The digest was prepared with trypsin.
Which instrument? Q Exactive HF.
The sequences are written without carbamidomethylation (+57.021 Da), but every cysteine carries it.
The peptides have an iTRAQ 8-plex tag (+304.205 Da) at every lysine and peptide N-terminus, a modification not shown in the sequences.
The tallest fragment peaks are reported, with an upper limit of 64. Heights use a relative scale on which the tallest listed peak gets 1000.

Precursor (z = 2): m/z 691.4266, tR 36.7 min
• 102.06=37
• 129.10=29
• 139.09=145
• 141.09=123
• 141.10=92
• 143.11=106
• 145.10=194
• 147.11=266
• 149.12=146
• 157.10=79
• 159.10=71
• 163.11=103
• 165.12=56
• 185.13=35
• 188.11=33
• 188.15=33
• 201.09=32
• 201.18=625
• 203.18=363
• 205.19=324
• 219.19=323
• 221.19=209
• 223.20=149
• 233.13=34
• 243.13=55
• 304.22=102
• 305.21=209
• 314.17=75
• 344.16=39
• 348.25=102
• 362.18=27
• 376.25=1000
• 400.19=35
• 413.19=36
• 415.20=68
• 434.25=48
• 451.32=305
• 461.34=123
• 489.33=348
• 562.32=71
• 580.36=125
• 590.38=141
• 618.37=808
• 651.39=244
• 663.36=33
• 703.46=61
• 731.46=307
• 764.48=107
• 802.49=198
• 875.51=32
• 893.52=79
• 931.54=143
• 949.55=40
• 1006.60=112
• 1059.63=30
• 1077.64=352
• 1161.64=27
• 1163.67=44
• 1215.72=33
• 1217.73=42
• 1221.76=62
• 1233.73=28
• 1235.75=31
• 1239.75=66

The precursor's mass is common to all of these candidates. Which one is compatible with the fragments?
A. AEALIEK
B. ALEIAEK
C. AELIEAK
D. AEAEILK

ALEIAEK, choice B.

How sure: 99%
Explained peaks: 102.06 [immonium E] | 185.13 [internal IA] | 201.09 [internal AE] | 243.13 [internal LE] | 305.21 [tag ion] | 314.17 [internal EIA] | 348.25 [a1+] | 376.25 [b1+] | 451.32 [y1+] | 461.34 [a2+] | 489.33 [b2+] | 580.36 [y2+] | 590.38 [a3+] | 618.37 [b3+] | 651.39 [y3+] | 703.46 [a4+] | 731.46 [b4+] | 764.48 [y4+] | 802.49 [b5+] | 875.51 [y5-H2O+] | 893.52 [y5+] | 931.54 [b6+] | 1006.60 [y6+]